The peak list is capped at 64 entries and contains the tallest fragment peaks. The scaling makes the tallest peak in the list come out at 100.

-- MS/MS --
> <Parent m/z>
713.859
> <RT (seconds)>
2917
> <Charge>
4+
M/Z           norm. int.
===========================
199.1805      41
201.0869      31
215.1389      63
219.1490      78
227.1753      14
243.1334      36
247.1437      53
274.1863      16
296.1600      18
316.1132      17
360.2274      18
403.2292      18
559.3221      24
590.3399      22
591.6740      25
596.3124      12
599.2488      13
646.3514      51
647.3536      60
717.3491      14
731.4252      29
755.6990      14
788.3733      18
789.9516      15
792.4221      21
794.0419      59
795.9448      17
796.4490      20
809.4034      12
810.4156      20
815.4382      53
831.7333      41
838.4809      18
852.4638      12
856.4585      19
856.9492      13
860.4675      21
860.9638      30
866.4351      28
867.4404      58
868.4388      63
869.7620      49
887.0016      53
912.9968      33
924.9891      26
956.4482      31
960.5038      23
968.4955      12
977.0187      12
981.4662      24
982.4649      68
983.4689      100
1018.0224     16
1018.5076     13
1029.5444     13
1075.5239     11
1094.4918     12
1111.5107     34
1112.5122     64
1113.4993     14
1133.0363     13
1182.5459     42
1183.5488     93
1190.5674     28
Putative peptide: FVLLDDDDAEEEGPKPGLGGRRPGGAGK 90%
PTMs: none; Chemical formula: C122H194N36O43; Calculated monoisotopic mass: 2851.4100 Da; Cleavages seen: 12 of 27; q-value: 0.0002; From protein: Ribosome quality control complex subunit TCF25 (Tcf25, Q8R3L2); Protein positions: 26-53; Protein's organism: Mus musculus; Precursor neutral mass: 2851.407 Da; Order not fixed by the main ion series: F1-V2, G13-K15, P16-K28
Fragment annotation: {"219.1490": "a2", "247.1437": "b2", "316.1132": "internal DAE", "360.2274": "b3", "590.3399": "y13++", "717.3491": "y22+++", "731.4252": "y16++", "755.6990": "y23+++", "794.0419": "y24+++", "795.9448": "y17++", "796.4490": "y17++ 13C", "831.7333": "y25+++", "860.4675": "y18++", "860.9638": "y18++ 13C", "924.9891": "y19++", "960.5038": "y20++", "1018.0224": "y21++", "1075.5239": "y22++", "1133.0363": "y23++", "1190.5674": "y24++"}
Apparently also in the isolation window: ELAEDGYSGVEVR (2+, m/z 712.34): b2 243.1334, y2 274.1863, y3 403.2292, y5 559.3221, y6 646.3514, y8 866.4351, y9 981.4662

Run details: The sample is from Mus musculus. Recorded for this sample: strain: NRAS-mutated mouse melanoma cells; material: cultured melanoma cells; medium: HAM F-12 with 10% fetal bovine serum; extract: anti-ARAF immunoprecipitation, on-bead tryptic digest. Proteins were proteolysed with trypsin. Acquisition details: instrument Q Exactive HF-X, fragmentation HCD.